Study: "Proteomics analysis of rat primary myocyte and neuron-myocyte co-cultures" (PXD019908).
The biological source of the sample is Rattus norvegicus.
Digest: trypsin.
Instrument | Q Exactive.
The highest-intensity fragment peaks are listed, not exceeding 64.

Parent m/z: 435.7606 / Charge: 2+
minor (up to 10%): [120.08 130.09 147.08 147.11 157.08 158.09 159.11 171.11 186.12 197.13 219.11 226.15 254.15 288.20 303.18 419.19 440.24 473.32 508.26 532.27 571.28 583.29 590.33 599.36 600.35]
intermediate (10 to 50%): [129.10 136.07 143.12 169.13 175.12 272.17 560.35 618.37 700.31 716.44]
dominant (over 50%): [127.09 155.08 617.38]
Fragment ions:
| m/z | ion |
|---|---|
| 175.12 | y1+ |
| 288.20 | y2+ |
| 473.32 | y3+ |
| 560.35 | y4+ |
| 617.38 | y5+ |
| 716.44 | y6+ |
| 155.08 | b2+ |
| 254.15 | b3+ |
| 158.09 | y1-NH3+ |
| 272.17 | y4-NH3++ |
| 599.36 | y5-H2O+ |
| 600.35 | y5-NH3+ |
| 127.09 | a2+ |
| 226.15 | a3+ |
| 169.13 | int PV-CO |
| 197.13 | int PV |
Top hit: GPVGSK(+57.02)IR
Confidence: 0.90
Alternative assignments: n/a
Precursor mass error: -1.9 ppm | Share of listed intensity explained: 64% | Residues the ladder does not order: G1-P2